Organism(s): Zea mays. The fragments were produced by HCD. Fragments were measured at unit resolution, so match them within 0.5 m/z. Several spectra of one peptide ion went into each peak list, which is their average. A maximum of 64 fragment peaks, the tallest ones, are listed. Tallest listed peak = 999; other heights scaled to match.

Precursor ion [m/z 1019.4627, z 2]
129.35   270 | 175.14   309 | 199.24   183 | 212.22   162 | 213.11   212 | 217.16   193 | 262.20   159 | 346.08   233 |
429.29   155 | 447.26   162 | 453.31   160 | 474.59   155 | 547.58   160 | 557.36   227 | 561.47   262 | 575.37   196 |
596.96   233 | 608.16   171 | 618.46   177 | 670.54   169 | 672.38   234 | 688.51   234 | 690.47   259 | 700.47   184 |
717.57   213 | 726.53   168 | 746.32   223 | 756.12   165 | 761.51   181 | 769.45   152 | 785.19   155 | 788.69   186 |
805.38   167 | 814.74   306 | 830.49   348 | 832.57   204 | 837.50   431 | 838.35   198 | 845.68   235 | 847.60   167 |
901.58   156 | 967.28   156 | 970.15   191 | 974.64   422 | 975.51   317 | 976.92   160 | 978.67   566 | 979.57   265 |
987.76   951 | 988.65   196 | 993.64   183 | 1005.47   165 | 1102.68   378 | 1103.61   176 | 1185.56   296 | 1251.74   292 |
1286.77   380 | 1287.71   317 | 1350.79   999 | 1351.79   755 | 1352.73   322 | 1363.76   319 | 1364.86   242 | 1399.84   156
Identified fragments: {"y1": 175.14, "b2-18": 199.24, "b2": 217.16, "b4-18": 429.29, "b4": 447.26, "b5-18": 557.36, "y5": 561.47, "b5": 575.37, "b6-18": 670.54, "y6-18": 672.38, "b6": 688.51, "y6": 690.47, "a7": 761.51, "y7": 837.50, "y7 iso1": 838.35, "y16-18^2": 967.28, "y8": 974.64, "y8 iso1": 975.51, "y9": 1102.68, "y9 iso1": 1103.61, "y11": 1350.79, "y11 iso1": 1351.79}
Sequence: SEETQITM[+15.9949]QHFESAIDR
Certainty: confident
Other candidates: nothing close
Chemical formula: C84H132N24O33S | Cleavages seen: 10 of 16 | Stretches of unproven order: S1-E2, E3-T4, T7-M8, S13-D16